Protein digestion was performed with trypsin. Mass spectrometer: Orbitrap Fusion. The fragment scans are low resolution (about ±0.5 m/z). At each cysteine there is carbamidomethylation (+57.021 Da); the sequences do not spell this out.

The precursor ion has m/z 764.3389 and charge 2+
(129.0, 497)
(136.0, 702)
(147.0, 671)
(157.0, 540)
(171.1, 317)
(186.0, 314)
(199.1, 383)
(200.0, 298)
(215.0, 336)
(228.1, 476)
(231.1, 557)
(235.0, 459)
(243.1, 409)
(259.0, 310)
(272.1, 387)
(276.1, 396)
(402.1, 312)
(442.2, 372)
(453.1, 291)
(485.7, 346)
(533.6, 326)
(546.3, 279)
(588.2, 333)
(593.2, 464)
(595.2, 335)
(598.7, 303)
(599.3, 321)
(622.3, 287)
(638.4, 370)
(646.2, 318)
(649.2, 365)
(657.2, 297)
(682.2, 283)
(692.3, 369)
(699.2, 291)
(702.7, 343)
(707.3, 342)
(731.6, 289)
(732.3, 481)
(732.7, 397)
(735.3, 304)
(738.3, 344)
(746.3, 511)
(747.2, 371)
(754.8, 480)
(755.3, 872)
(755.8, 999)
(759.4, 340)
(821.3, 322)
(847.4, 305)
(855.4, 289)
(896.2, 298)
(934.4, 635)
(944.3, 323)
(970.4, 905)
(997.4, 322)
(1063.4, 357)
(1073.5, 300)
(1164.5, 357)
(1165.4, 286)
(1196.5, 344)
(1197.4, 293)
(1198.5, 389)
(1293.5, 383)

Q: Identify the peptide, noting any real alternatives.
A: SM[Oxidation]ETELEVTEGMR
Estimated confidence: 99%
Close rivals: none

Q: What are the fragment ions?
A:
- y1-H2O, 157.0
- b2, 235.0
- y5, 593.2
- y6, 692.3
- b6, 707.3
- precursor-H2O^2, 755.3
- y7, 821.3
- y8, 934.4
- y9, 1063.4
- y10, 1164.5
- y11, 1293.5

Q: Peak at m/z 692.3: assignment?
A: m/z 692.3 is y6: the last 6 residues (VTEGMR), charge 1+.

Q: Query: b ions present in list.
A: b2 and b6.